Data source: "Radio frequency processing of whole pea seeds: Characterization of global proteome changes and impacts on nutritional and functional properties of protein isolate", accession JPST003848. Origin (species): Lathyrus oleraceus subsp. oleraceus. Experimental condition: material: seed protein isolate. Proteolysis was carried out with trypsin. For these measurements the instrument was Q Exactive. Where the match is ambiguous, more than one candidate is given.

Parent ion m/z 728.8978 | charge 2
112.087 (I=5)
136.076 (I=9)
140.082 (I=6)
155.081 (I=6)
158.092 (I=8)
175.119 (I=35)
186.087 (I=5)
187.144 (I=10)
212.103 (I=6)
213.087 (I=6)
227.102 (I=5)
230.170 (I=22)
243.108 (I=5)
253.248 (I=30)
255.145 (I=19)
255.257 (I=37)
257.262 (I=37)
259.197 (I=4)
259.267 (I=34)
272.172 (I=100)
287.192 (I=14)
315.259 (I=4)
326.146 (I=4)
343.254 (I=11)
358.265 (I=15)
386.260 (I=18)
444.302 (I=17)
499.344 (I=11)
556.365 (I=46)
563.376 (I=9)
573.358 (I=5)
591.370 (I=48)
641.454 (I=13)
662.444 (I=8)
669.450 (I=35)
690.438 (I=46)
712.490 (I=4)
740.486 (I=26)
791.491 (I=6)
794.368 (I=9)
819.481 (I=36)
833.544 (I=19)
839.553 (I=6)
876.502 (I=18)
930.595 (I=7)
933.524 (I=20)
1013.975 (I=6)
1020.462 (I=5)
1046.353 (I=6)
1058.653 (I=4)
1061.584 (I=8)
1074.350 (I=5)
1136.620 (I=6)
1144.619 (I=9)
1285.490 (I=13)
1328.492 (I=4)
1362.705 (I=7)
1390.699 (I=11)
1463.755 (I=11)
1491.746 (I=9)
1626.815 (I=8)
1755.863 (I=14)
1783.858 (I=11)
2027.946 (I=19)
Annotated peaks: 343.25: b1 +(tmt)-L | 444.30: b2 +T | 591.37: b3 +F | 690.44: b4 +V | 819.48: b5 +E | 876.50: b6 +G | 933.52: b7 +G | 1061.58: b8 +Q | 573.36: b3-H2O | 1144.62: b9-H2O | 315.26: a1 | 563.38: a3 | 662.44: a4 | 791.49: a5 | 243.11: int(GGQ) | 136.08: Imm-Y | 230.17: tag ion
Best hit: (tmt)-LTFVEGGQTLY
How sure: high, 99%
Formula: C65[13C]4H106N13[15N]O20
Error: -0.1 ppm
Matched intensity: 28%
Cleavages seen: 8 of 10
Measured neutral mass: 1455.781 Da